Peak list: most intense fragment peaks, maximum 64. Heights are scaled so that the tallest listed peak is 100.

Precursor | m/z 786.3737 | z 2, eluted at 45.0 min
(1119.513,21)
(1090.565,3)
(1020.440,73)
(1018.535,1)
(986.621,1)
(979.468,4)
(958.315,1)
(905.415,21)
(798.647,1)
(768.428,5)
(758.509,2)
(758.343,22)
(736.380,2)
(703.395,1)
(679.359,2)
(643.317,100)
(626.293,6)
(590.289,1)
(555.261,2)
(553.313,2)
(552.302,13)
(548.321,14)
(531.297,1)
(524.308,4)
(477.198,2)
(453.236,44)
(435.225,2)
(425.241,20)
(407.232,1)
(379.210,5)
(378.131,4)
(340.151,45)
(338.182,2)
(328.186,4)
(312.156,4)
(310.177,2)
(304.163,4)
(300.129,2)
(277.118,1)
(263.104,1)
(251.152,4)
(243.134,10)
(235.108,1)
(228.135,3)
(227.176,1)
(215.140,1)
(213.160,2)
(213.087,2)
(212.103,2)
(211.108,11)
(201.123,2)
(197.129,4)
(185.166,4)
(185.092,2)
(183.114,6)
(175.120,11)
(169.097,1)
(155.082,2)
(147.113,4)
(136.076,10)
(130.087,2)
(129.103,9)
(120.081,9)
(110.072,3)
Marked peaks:
175.120 y_1
304.163 y_2
643.317 y_5
758.343 y_6
905.415 y_7
1020.440 y_8
1119.513 y_9
211.108 b_2
340.151 b_3
453.236 b_4
552.302 b_5
626.293 y_5-NH3
435.225 b_4-H2O
183.114 a_2
312.156 a_3
425.241 a_4
524.308 a_5
185.092 int(DP-CO)
185.166 int(LV-CO)
212.103 int(PN)
213.087 int(DP)
213.160 int(LV)
215.140 int(EL-CO)
235.108 int(DF-CO)
243.134 int(EL)
263.104 int(DF)
328.186 int(LVD)
378.131 int(DFD)
477.198 int(VDFD)
120.081 imm(F)
Ranking:
#1 [Gln->pyro-Glu]-QVELVDFDPNQER | 99%
Chemical formula: C68H102N18O25
Mass error: +4.1 ppm
Cleavages seen: 9 of 12
From protein: DnaJ homolog subfamily A member 1 (DNAJA1, P31689)

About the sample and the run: Species: Homo sapiens. Fragmentation technique: HCD.